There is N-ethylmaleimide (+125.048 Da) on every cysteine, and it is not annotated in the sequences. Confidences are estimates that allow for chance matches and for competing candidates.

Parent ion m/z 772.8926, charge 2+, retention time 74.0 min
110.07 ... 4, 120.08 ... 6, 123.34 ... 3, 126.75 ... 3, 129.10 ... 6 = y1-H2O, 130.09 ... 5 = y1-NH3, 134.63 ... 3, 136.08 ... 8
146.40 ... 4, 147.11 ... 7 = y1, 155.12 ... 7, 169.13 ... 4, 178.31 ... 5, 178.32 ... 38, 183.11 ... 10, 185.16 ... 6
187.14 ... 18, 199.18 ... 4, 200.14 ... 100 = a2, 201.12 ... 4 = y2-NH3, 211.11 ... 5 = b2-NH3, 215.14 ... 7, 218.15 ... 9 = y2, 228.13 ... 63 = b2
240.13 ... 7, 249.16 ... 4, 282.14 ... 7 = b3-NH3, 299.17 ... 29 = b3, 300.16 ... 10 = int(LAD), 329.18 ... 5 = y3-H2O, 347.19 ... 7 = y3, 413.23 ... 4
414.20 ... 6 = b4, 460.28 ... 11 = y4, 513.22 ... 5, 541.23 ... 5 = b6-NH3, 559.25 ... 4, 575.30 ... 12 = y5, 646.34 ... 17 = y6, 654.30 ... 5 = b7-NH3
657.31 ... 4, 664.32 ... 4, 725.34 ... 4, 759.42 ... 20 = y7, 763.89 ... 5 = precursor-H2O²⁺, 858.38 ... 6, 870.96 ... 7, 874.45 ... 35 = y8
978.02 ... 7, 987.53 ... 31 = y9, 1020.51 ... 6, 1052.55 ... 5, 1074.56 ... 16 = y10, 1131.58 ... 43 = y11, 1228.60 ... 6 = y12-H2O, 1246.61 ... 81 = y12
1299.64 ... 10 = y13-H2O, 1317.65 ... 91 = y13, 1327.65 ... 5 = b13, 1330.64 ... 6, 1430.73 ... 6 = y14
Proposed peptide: NLADGSLDLADLEAK
Confidence: high, 99%
Elemental formula: C65H109N17O26
Precursor error: -1.5 ppm
Intensity explained: 76%
Backbone bonds with an ion: 14 of 14
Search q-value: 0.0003
Residues whose order the peaks leave open: none

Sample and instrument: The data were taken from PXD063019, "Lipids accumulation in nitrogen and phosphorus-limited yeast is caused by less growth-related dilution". Organisms in this study: Yarrowia lipolytica and Rhodotorula toruloides. Sample conditions: strain: IFO0880; material: cells; method: label-free data-dependent acquisition, Orbitrap Fusion Lumos. Protein cleavage by trypsin. The technique used to fragment the peptides was HCD.